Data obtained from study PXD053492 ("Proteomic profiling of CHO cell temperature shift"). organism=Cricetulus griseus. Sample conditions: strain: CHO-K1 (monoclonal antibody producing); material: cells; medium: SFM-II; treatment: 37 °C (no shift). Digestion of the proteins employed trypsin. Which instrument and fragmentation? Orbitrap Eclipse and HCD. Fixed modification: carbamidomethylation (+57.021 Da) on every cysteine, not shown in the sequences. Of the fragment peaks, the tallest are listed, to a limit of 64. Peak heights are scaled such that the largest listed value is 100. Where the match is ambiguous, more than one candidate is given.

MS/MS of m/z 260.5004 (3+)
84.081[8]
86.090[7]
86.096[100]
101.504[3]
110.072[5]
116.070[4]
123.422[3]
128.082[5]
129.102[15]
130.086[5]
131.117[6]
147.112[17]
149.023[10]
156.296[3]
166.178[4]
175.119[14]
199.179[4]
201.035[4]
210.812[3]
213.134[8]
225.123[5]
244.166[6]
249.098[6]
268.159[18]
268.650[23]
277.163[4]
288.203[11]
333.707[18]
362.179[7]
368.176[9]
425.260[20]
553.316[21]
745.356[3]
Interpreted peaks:
mz,ion
175.119,y1
288.203,y2
425.260,y3
213.134,y3^2+
553.316,y5
277.163,y5^2+
333.707,y6^2+
268.650,y5-17^2+
199.179,a2
86.096,Imm-L/I
110.072,Imm-H
Match: LLAGHLR (confidence 98%)
Mods: none
Elemental formula: C35H62N12O8
Calculated mass: 778.4814 Da
Matched intensity: 60%
Bond coverage: 5 of 6
Taxon: Cricetulus griseus
Measured neutral mass: 778.479 Da
Order not fixed by the main ion series: A3-G4